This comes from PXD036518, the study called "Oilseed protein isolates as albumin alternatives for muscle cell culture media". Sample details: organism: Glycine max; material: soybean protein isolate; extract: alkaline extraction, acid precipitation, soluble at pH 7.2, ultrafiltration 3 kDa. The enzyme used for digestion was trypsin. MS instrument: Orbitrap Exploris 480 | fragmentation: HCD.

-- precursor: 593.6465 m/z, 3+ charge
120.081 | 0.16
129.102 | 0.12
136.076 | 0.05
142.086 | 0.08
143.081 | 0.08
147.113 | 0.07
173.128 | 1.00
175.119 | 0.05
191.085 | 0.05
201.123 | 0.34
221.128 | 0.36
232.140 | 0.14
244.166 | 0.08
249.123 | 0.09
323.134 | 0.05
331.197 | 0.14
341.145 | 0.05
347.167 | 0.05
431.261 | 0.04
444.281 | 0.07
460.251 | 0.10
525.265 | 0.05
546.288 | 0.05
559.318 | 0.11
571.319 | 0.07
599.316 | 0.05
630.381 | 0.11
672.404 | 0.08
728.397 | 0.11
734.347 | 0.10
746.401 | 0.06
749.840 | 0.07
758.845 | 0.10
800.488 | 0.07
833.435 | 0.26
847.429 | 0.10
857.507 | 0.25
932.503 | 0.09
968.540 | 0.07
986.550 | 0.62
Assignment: TFAGKDNIVSSLDNVAK
Confidence in the match: 0.99
Calculated monoisotopic mass: 1777.9210 Da
Bond coverage: 8 of 16
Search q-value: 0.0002
Precursor neutral mass: 1777.918 Da
Termini: one end was not made by the enzyme
Order not shown by the fragments: T1-F2, A3-N7, S11-L12, N14-A16
Peak labels: a2 = 221.128, y2-NH3 = 201.123, y8 = 833.435, immonium F = 120.081, y1-H2O = 129.102, y7-H2O = 728.397, b7 = 734.347, b8 = 847.429, b2 = 249.123, y9 = 932.503, y1 = 147.113, y11-H2O 2+ = 571.319, y7 = 746.401, y5 = 546.288, y4 = 431.261